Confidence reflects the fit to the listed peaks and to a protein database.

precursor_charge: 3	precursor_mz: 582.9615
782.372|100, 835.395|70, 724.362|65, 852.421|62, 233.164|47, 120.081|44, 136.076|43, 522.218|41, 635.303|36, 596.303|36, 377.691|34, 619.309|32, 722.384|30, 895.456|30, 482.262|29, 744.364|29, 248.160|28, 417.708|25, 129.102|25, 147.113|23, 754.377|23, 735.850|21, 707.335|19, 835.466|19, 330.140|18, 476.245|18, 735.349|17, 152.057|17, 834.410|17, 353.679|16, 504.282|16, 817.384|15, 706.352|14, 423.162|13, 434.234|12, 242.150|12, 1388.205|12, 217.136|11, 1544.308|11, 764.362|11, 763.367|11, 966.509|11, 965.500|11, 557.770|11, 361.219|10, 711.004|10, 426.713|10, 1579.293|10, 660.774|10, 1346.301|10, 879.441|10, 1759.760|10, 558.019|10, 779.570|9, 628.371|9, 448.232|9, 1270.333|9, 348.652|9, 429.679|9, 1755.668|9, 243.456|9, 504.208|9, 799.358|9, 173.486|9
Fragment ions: {"120.081": "immonium F", "129.102": "y1-18", "136.076": "immonium Y", "147.113": "y1", "233.164": "a2", "242.150": "internal LQ", "248.160": "y2", "330.140": "internal QNS", "353.679": "y6-18(2+)", "417.708": "y7-18(2+)", "426.713": "y7(2+)", "448.232": "b7(2+)", "482.262": "y4", "504.282": "b4", "522.218": "internal KDDY", "596.303": "y5", "619.309": "b5", "706.352": "y6-18", "707.335": "y6-17", "724.362": "y6", "735.349": "y12-17(2+)", "735.850": "y12-17(2+) 13C", "754.377": "a6", "764.362": "b6-18", "782.372": "b6", "834.410": "y7-18", "835.395": "y7-17", "852.421": "y7", "895.456": "b7", "965.500": "y8", "966.509": "y8 13C"}
What it could be:
#1 FIKDDYLQQNSFTK - very high, 99%
Mods: none | Formula: C80H119N19O25 | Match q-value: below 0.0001 | Protein match: H(+)-transporting two-sector ATPase (CHLRE_10g461050v5, A8I164) | Taxon: Chlamydomonas reinhardtii | Neutral mass: 1745.863 Da | Residues the ladder does not order: F1-D4, S11-F12

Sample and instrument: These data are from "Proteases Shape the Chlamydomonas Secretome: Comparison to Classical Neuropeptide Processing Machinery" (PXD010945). The sample originates from Chlamydomonas reinhardtii. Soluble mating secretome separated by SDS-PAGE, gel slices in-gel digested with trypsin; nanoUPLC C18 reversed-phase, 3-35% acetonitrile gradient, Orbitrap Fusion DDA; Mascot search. Recorded for this sample: material: soluble secretome of mating gametes; extract: SDS-PAGE gel slice, tryptic digest. Digested with trypsin. Tandem mass spectra were obtained on Orbitrap Fusion.